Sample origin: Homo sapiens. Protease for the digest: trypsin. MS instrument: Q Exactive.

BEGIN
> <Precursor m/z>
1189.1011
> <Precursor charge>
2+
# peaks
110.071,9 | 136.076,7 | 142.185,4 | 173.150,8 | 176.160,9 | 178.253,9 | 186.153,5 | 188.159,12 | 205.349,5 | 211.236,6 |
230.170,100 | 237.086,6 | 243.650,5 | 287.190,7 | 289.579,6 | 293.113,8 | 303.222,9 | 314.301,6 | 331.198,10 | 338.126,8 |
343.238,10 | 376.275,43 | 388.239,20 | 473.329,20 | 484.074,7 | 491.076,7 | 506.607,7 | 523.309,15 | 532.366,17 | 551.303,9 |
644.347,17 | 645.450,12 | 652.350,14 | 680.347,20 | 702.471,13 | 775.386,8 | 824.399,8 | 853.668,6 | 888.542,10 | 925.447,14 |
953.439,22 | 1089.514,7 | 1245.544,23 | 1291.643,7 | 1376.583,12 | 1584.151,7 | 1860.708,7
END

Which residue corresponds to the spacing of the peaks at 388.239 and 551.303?
They sit 163.064 apart, and that matches tyrosine (Y) (residue mass 163.063).

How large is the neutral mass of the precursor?
Taking the proton mass 1.00728 off the m/z and then multiplying by 2 gives 2376.188 Da.

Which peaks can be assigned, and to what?
  136.076 Imm-Y
  230.170 tag ion
  303.222 a1
  376.275 y1
  388.239 b2
  523.309 a3
  532.366 y3
  551.303 b3
  645.450 y4
  652.350 a4
  680.347 b4
  702.471 y5
  824.399 b6
  888.542 y7
  925.447 a7
  953.439 b7
  1245.544 b9
  1376.583 b10

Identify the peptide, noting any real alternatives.
[TMT6plex]-TGYESGEYEMLGEGLGVK[TMT6plex]
P(correct): 0.99

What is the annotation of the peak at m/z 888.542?
The peak at m/z 888.542 comes from y7, that is, the last 7 residues (GEGLGVK), charge 1+.

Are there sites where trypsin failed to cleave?
The peptide contains none.

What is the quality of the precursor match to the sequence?
Since the calculated m/z is 1189.1035, the error works out to -2.0 ppm.